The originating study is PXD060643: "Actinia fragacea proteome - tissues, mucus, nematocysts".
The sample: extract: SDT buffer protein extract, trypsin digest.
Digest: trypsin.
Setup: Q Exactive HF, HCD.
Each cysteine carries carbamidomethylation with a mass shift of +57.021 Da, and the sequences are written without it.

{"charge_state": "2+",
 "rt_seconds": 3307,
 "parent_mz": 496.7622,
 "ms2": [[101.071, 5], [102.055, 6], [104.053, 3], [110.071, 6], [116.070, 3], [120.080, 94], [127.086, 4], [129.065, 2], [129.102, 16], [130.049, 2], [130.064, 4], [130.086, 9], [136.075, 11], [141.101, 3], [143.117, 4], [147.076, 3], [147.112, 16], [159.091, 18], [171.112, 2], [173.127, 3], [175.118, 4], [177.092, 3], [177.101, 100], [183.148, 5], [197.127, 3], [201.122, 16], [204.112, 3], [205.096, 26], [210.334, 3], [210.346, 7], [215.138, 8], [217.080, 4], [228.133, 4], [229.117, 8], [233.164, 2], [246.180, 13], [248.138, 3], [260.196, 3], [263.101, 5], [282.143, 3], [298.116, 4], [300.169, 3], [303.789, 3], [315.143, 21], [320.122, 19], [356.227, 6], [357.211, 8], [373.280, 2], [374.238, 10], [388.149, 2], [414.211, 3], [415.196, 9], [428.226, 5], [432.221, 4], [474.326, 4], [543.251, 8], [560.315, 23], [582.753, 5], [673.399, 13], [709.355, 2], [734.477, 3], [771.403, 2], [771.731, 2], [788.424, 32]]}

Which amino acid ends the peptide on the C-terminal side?
It is lysine (K).

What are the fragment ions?
y1 147.11, y2 246.18, y3 374.24, y4 560.32, y5 673.40, y6 788.42, b2 205.10, b3 320.12, y1-H2O 129.10, y1-NH3 130.09, y3-H2O 356.23, y3-NH3 357.21, y6-NH3 771.40, b4-H2O 415.20, a2 177.10, int(DL-CO) 201.12, int(QV) 228.13, int(DL) 229.12, int(FD) 263.10, int(LW) 300.17, int(WQ) 315.14, int(WQV) 414.21, int(LWQ) 428.23, int(DLWQ) 543.25, immonium Q 101.07, immonium F 120.08, immonium W 159.09

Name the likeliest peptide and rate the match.
GFDLWQVK (prob. 99%)

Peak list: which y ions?
y1, y2, y3, y4, y5 and y6.

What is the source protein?
Calreticulin (LOC116307343, A0A6P8J0L6, Actinia tenebrosa), residues 314 to 321.

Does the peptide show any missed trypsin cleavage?
No missed cleavages.

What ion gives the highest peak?
The signal at m/z 177.101 is annotated a2: the first 2 residues (GF), charge 1+, minus CO.